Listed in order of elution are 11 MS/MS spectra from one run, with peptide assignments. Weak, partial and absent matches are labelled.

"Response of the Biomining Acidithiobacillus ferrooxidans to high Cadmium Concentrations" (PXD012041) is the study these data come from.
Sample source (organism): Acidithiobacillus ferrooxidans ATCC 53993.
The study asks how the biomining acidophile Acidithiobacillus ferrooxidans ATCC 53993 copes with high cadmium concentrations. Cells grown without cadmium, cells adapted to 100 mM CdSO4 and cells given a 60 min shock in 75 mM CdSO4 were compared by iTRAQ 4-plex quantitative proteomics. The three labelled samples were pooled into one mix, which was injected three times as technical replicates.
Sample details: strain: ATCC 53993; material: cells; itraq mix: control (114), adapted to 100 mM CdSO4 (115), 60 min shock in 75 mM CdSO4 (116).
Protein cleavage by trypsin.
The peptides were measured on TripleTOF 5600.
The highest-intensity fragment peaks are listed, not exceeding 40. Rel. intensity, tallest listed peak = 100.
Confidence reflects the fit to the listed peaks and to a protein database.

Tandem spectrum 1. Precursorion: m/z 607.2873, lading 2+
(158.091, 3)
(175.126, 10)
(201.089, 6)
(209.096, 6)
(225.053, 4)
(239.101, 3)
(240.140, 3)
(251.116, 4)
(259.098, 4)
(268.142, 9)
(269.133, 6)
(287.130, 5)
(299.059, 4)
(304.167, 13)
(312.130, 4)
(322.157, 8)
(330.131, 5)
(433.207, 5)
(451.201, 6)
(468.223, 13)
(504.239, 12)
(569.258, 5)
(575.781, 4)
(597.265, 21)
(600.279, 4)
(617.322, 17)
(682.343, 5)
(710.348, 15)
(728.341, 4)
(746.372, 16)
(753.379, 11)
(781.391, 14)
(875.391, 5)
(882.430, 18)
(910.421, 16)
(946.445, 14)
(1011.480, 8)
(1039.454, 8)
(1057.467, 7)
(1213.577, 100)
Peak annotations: none
Putative IDs: unassigned

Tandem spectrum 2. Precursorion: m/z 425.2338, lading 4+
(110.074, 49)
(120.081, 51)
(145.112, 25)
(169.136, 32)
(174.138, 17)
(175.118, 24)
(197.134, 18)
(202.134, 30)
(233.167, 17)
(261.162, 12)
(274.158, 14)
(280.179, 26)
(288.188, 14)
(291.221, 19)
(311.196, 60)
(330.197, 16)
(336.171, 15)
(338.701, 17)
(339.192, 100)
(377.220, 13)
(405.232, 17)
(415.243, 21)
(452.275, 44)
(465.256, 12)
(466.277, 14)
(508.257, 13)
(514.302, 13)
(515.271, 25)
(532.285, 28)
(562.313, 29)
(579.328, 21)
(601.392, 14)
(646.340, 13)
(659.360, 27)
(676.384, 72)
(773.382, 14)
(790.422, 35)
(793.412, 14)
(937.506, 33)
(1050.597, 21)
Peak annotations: none
Putative IDs: no peptide assigned

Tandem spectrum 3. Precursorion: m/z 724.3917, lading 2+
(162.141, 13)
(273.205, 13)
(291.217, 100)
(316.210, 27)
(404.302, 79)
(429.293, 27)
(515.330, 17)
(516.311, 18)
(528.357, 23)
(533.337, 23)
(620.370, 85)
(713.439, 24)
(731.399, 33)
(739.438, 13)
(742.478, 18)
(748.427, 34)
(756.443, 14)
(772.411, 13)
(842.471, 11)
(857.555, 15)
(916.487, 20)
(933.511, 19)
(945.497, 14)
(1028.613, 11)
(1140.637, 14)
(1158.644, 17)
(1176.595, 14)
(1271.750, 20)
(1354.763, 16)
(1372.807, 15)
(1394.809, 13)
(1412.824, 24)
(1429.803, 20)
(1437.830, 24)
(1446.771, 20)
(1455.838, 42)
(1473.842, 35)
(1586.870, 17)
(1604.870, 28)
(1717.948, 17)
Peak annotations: none
Putative IDs: no confident match

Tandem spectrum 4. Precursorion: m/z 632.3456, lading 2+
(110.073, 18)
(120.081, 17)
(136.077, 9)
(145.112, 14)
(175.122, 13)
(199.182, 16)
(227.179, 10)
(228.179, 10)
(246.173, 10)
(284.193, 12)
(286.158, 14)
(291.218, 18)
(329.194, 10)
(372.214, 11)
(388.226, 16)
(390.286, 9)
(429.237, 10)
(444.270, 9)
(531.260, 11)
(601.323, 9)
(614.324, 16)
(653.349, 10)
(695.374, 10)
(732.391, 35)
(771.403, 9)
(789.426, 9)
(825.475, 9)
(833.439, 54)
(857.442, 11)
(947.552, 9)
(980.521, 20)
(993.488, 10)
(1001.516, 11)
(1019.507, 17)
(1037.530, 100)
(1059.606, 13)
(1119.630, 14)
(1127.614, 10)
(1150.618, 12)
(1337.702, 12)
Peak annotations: none
Putative IDs: unknown

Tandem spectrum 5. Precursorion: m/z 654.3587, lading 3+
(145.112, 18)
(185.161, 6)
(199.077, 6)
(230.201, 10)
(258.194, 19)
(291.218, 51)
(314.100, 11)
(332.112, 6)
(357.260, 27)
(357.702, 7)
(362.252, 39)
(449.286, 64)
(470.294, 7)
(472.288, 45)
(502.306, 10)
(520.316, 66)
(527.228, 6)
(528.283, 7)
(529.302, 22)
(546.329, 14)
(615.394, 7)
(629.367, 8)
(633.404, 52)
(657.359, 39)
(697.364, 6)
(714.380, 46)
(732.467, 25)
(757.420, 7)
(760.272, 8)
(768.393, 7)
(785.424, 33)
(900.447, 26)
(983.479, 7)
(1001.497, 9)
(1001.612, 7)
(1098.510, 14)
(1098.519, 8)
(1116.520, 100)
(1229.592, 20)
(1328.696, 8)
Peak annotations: none
Putative IDs: not identified

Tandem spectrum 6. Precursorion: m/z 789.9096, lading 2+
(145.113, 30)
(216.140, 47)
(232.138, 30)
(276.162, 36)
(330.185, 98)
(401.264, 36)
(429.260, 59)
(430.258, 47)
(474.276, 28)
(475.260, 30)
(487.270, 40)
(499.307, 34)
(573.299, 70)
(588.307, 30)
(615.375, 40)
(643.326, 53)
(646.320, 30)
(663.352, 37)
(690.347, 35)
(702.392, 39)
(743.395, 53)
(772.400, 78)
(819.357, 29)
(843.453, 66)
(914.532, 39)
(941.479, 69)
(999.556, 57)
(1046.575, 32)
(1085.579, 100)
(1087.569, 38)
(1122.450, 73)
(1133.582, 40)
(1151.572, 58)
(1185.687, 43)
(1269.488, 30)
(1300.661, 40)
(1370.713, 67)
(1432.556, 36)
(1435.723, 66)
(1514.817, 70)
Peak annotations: none
Putative IDs: no confident match

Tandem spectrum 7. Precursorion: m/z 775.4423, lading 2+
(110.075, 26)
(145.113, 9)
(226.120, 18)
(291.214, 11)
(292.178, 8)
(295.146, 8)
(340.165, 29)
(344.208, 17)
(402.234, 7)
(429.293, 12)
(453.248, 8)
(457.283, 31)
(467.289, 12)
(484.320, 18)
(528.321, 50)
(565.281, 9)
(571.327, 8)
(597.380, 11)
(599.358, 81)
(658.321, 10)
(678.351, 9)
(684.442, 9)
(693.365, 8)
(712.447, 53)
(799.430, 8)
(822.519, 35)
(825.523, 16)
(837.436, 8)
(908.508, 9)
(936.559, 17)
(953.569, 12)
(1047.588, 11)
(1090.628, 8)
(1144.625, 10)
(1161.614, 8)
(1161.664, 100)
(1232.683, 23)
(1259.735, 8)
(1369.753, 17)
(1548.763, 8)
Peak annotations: none
Putative IDs: none found

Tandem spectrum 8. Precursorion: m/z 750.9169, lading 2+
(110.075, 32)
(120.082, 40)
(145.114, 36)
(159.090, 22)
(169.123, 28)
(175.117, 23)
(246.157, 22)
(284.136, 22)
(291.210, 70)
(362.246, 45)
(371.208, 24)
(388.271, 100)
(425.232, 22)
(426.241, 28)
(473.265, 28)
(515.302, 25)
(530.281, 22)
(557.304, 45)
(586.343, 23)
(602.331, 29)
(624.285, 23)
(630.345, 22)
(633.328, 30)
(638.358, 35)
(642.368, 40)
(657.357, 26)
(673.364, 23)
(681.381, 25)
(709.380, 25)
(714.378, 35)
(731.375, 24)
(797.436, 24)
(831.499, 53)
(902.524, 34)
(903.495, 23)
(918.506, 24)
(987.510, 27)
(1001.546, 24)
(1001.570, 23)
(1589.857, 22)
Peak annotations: none
Putative IDs: unknown

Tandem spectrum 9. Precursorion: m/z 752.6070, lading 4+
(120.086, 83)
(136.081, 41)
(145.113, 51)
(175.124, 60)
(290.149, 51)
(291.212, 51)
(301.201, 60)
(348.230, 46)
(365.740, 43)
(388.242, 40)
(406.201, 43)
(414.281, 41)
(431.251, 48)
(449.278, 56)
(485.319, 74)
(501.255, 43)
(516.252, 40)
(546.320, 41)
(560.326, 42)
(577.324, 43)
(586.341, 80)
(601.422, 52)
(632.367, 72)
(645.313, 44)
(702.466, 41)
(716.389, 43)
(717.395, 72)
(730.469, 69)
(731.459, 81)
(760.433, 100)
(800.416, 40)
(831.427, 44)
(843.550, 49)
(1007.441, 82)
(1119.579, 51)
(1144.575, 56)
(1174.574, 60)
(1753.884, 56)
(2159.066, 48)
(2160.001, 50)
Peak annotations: none
Putative IDs: none found

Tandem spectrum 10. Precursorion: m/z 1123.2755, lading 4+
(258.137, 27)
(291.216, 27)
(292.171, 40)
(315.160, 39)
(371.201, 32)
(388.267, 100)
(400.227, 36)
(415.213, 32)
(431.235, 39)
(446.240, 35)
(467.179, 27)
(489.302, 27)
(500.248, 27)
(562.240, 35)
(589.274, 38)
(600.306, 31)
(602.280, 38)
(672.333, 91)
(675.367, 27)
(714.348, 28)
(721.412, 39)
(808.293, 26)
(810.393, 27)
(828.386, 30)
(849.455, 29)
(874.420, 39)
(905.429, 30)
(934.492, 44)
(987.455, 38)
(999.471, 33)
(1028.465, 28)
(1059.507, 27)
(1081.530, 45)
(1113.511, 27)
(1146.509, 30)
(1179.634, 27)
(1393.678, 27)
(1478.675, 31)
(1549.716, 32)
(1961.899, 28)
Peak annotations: none
Putative IDs: none found

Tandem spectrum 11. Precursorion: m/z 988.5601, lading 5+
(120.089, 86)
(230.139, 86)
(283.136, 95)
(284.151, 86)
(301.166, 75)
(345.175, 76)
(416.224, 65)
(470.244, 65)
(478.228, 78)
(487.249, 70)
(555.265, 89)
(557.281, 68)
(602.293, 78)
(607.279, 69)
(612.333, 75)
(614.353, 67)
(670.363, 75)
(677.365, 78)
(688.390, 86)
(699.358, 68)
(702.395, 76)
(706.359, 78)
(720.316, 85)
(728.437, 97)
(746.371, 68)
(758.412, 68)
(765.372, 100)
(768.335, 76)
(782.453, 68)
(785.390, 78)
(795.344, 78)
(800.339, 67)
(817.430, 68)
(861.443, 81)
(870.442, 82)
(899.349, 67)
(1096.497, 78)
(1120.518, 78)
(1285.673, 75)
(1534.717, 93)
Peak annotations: none
Putative IDs: no peptide assigned